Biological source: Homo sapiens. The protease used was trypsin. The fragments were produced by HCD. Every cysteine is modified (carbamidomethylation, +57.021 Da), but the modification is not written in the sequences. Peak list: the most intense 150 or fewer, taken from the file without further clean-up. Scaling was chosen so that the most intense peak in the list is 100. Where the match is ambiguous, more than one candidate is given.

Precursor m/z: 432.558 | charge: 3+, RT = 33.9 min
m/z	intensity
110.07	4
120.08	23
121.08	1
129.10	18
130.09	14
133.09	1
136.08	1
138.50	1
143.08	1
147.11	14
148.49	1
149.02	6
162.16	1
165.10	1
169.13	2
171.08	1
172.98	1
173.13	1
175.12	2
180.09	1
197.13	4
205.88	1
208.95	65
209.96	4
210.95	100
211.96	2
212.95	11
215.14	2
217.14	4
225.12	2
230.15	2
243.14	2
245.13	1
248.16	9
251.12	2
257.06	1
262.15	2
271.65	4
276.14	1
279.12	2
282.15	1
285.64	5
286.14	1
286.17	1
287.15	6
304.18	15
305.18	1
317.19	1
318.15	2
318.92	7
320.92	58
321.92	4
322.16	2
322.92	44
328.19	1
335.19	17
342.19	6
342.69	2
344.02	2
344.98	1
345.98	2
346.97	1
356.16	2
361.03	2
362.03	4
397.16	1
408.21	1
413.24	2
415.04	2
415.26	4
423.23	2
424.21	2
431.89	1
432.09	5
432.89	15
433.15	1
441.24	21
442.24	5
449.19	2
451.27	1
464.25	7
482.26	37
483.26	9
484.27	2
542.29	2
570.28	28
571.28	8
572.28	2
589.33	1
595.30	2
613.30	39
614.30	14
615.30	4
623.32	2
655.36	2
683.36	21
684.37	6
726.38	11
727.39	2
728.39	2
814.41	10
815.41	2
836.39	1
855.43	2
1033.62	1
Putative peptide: FRHELMFSTK, confident
Modified residues: none; Chemical formula: C59H90N16O15S; Calculated mass: 1294.6492 Da; Intensity explained: 50%; Protein: Ubiquitin carboxyl-terminal hydrolase 33 (USP33, Q8TEY7); Location: 619-628; Taxon: Homo sapiens
Explained peaks: 613.30 = y5 | 482.26 = y4 | 570.28 = b4 | 120.08 = immonium F | 441.24 = b3 | 683.36 = b5 | 129.10 = y1-H2O | 335.19 = y3 | 304.18 = b2 | 147.11 = y1 | 130.09 = y1-NH3 | 614.30 = y5 M+1 | 726.38 = y6 | 814.41 = b6 | 248.16 = y2 | 483.26 = y4 M+1 | 571.28 = b4 M+1 | 464.25 = y4-H2O | 342.19 = b5^2+ | 684.37 = b5 M+1 | 287.15 = b2-NH3 | 442.24 = b3 M+1 | 285.64 = b4^2+ | 217.14 = int LM-CO | 110.07 = immonium H | 615.30 = y5 M+2 | 215.14 = int EL-CO | 225.12 = int EL-H2O | 251.12 = int MF-CO | 424.21 = b3-NH3 | 815.41 = b6 M+1 | 855.43 = y7 | 727.39 = y6 M+1 | 243.14 = int EL | 572.28 = b4 M+2 | 595.30 = y5-H2O | 423.23 = b3-H2O | 342.69 = b5^2+ M+1 | 279.12 = int MF | 484.27 = y4 M+2 | 542.29 = a4 | 230.15 = y2-H2O | 728.39 = y6 M+2 | 413.24 = a3 | 305.18 = b2 M+1 | 245.13 = int LM | 286.14 = b4^2+ M+1 | 317.19 = y3-H2O | 121.08 = immonium F M+1 | 286.17 = b2-H2O